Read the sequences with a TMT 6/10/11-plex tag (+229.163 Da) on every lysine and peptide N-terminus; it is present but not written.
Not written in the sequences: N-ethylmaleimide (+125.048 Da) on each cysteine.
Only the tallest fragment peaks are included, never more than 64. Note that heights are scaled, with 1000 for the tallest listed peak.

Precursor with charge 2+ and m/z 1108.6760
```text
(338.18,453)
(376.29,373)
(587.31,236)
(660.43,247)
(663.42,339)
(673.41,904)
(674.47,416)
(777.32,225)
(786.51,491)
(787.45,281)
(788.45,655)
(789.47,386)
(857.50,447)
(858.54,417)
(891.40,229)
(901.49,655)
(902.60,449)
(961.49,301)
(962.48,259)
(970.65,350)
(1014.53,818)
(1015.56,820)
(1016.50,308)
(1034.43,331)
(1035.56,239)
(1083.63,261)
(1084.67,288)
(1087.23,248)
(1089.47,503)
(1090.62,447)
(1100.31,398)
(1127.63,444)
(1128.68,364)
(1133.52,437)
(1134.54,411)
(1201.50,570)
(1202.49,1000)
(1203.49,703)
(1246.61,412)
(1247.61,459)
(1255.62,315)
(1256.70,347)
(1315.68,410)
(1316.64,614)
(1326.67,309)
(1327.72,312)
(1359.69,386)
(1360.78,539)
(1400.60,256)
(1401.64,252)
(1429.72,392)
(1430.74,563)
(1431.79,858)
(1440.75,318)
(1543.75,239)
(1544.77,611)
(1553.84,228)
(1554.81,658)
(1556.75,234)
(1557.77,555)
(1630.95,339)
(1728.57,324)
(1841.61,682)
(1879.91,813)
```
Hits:
1. LEDTAFQVLLALPLSK (very strong)
Modified residues: only the fixed ones; Calculated mass: 2215.3234 Da; Precursor mass error: +6.4 ppm; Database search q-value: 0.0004; Precursor neutral mass: 2215.337 Da
Identified fragments:
m/z 376.29: y1
m/z 587.31: b3
m/z 660.43: a4
m/z 673.41: y4
m/z 674.47: y4 iso1
m/z 786.51: y5
m/z 787.45: y5 iso1
m/z 857.50: y6
m/z 970.65: y7
m/z 1034.43: b7
m/z 1035.56: b7 iso1
m/z 1083.63: y8
m/z 1133.52: b8
m/z 1246.61: b9
m/z 1359.69: b10
m/z 1430.74: b11
m/z 1543.75: b12

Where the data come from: Species: Mus musculus. Digestion of the proteins employed trypsin. Note that the data were acquired on LTQ Orbitrap Velos with CID fragmentation. Fragments were measured at unit resolution, so match them within 0.5 m/z.